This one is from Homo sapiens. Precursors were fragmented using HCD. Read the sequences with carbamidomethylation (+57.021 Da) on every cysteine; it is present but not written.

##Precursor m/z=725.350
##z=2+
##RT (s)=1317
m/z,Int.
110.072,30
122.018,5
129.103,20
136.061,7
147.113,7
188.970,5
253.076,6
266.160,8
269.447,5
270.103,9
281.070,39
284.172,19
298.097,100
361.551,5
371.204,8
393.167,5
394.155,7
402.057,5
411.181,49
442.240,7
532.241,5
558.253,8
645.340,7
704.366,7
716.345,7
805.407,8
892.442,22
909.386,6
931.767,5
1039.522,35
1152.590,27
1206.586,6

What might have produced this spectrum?
CHLFSTYVASHK
Reliability: 99%

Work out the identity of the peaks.
H immonium: 110.072
y(1)-H2O: 129.103
y(1): 147.113
y(2)-H2O: 266.160
a(2): 270.103
y(2): 284.172
b(2): 298.097
y(3): 371.204
b(3)-H2O: 393.167
b(3): 411.181
y(4): 442.240
b(4): 558.253
y(11) 2+: 645.340
y(6): 704.366
p-H2O 2+: 716.345
y(7): 805.407
y(8): 892.442
b(7): 909.386
y(9): 1039.522
y(10): 1152.590

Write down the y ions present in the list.
y1, y2, y3, y4, y6, y7, y8, y9, y10 and y11.

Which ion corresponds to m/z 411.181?
The peak at m/z 411.181 is b(3): the first 3 residues (CHL), charge 1+.

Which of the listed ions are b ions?
b2, b3, b4 and b7.

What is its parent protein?
Golgi resident protein GCP60 (ACBD3, Q9H3P7), residues 169 to 180.